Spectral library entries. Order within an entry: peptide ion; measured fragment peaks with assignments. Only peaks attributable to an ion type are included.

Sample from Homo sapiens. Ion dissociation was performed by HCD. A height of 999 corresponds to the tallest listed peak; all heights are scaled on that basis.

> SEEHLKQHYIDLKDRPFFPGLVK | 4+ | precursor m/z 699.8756
101.07 162 Imm-Q
102.05 248 Imm-E
110.07 453 Imm-H
120.08 794 Imm-F
129.10 999 y1-18
130.09 277 y1-17
136.08 591 Imm-Y
147.11 519 y1
189.09 225 a2
217.08 299 b2
246.18 224 y2
483.18 166 b4
495.24 234 b8^2
513.34 100 y5
576.77 299 b9^2
596.27 109 b5
633.31 158 b10^2
649.02 117 y16^3
690.83 166 b11^2
695.36 102 p-18^4
708.92 359 y12^2
766.43 212 y13^2
772.10 158 y19^3
813.41 216 b20^3
822.97 336 y14^2
851.10 115 b21^3
851.44 294 b21^3 isotope
904.51 253 y8
Estimated confidence: 99%

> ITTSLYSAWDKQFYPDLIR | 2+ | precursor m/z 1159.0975
120.08 221 Imm-F
136.08 422 Imm-Y
159.09 127 Imm-W
175.12 555 y1
197.13 100 b2-18
213.09 125 PD internal
215.14 98 b2
385.21 529 b4-18
401.29 666 y3
613.37 999 y5
776.42 504 y6
923.50 462 y7
1051.55 546 y8
1179.65 708 y9
1294.68 552 y10
1480.76 486 y11
1551.81 405 y12
1638.81 693 y13
1801.89 620 b15
Estimated confidence: 99%

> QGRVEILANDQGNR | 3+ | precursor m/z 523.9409
158.09 33 a2
175.12 121 y1
185.13 28 LA internal
186.09 50 b2
230.08 26 ND internal
301.11 37 AND internal
346.18 233 y3
398.74 28 b7^2
456.23 27 y4-18
457.21 107 y4-17
474.24 360 y4
542.30 26 a5
570.30 533 b5
589.27 252 y5
655.39 92 a6
683.38 999 b6
686.29 109 y6-17
703.31 467 y6
757.32 202 y7-17
768.47 100 a7
774.35 493 y7
796.47 335 b7
839.51 29 a8
867.50 128 b8
870.41 33 y8-17
887.43 58 y8
981.54 25 b9
Estimated confidence: 98%

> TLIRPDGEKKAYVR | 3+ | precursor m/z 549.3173
102.05 160 Imm-E
136.08 845 Imm-Y
175.12 316 y1
187.14 999 a2
215.14 271 b2
310.18 116 y5-17^2
318.70 96 y5^2
382.74 225 y6^2
437.25 184 y3
466.77 51 y8-18^2
475.77 275 y8^2
484.33 51 b4
508.29 767 y4
543.31 242 p-18^3
560.82 54 b10-18^2
569.83 103 b10^2
581.81 74 y10^2
596.35 113 b11-18^2
605.35 48 b11^2
636.38 551 y5
659.87 50 y11^2
696.40 451 b6
707.89 156 y12-17^2
716.40 651 y12^2
854.47 126 a8
882.46 338 b8
1010.56 162 b9
Estimated confidence: 99%